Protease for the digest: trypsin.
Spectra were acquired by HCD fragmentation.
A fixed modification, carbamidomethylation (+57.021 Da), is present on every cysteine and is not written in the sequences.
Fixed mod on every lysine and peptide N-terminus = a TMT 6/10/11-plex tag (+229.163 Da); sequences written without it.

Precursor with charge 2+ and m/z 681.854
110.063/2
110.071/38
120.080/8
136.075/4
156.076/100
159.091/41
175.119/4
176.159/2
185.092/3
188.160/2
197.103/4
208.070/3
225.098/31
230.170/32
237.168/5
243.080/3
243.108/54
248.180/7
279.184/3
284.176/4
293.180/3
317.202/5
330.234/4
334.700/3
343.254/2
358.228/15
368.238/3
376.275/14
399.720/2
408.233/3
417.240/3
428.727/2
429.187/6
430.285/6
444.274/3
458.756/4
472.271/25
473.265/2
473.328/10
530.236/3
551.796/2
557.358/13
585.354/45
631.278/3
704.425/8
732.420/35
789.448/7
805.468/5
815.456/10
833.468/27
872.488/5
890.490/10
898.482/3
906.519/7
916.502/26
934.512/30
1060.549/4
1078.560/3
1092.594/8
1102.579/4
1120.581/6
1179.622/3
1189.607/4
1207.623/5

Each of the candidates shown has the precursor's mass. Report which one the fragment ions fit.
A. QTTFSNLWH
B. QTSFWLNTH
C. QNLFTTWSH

Choice C, QNLFTTWSH.

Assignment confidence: very strong
Assignments: 156.076 = y(1) | 243.108 = y(2) | 585.354 = b(3) | 159.091 = W immonium | 110.071 = H immonium | 732.420 = b(4) | 230.170 = intact tag | 225.098 = y(2)-H2O | 934.512 = b(6) | 833.468 = b(5) | 916.502 = b(6)-H2O | 472.271 = b(2) | 358.228 = b(1) | 557.358 = a(3) | 815.456 = b(5)-H2O | 120.080 = F immonium | 704.425 = a(4) | 906.519 = a(6) | 429.187 = y(3) | 1207.623 = b(8) | 1189.607 = b(8)-H2O | 330.234 = a(1) | 1102.579 = b(7)-H2O | 631.278 = y(5) | 444.274 = a(2) | 530.236 = y(4)